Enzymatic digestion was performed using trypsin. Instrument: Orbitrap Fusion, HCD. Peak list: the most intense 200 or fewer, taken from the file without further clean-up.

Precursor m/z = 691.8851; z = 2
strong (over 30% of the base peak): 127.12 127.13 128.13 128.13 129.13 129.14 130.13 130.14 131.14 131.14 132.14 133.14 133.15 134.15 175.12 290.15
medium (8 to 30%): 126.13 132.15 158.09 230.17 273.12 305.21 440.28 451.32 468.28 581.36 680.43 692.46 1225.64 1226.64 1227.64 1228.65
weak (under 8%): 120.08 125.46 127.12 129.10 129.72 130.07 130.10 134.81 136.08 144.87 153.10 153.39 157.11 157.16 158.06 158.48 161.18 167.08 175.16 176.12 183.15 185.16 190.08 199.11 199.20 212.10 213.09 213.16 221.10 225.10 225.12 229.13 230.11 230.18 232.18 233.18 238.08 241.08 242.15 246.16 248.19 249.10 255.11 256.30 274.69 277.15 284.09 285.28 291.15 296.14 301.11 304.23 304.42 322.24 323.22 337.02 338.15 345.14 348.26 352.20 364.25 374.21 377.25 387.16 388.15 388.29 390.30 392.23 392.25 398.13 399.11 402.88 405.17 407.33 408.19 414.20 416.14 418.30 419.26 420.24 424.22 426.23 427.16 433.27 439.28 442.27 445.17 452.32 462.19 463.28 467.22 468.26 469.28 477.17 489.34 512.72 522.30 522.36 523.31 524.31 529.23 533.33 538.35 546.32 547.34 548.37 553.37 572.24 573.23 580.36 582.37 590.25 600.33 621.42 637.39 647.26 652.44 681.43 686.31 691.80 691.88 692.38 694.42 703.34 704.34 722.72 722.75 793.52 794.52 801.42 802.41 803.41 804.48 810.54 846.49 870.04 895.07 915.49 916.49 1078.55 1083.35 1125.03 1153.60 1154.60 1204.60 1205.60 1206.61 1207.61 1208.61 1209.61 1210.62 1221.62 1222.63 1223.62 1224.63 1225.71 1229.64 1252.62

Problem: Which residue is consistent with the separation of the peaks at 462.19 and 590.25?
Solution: Spacing 128.06 -> glutamine (Q), residue mass 128.06.

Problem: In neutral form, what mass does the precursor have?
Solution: 1381.756 Da, from (m/z − 1.00728) × 2.

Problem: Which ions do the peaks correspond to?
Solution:
* 175.12 = y1+
* 290.15 = y2+
* 405.17 = y3+
* 462.19 = y4+
* 590.25 = y5+
* 703.34 = y6+
* 802.41 = y7+
* 915.49 = y8+
* 468.28 = b1+
* 581.36 = b2+
* 680.43 = b3+
* 793.52 = b4+
* 157.11 = y1-H2O+
* 158.09 = y1-NH3+
* 273.12 = y2-NH3+
* 387.16 = y3-H2O+
* 388.15 = y3-NH3+
* 445.17 = y4-NH3+
* 572.24 = y5-H2O+
* 573.23 = y5-NH3+
* 686.31 = y6-NH3+
* 440.28 = a1+
* 553.37 = a2+
* 652.44 = a3+
* 691.88 = prec++
* 185.16 = int LV-CO
* 213.16 = int LV
* 242.15 = int IQ
* 301.11 = int QGD
* 414.20 = int IQGD
* 416.14 = int QGDD
* 136.08 = imm Y
* 305.21 = intact tag
* 126.13 = tag reporter
* 127.12 = tag reporter
* 127.12 = tag reporter
* 127.13 = tag reporter
* 128.13 = tag reporter
* 128.13 = tag reporter
* 129.13 = tag reporter
* 129.14 = tag reporter
* 130.13 = tag reporter
* 130.14 = tag reporter
* 131.14 = tag reporter
* 131.14 = tag reporter
* 132.14 = tag reporter
* 132.15 = tag reporter
* 133.14 = tag reporter
* 133.15 = tag reporter
* 134.15 = tag reporter
* 176.12 = y1+ M+1
* 291.15 = y2+ M+1
* 469.28 = b1+ M+1
* 582.37 = b2+ M+1
* 681.43 = b3+ M+1
* 692.38 = prec++ M+1
* 704.34 = y6+ M+1
* 794.52 = b4+ M+1
* 803.41 = y7+ M+1
* 916.49 = y8+ M+1

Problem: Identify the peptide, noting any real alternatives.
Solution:
  [+304.2071]-YLVIQGDDR [very high, 99%]

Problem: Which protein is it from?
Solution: Receptor tyrosine-protein kinase erbB-4 (Erbb4, Q62956), residues 984 to 992.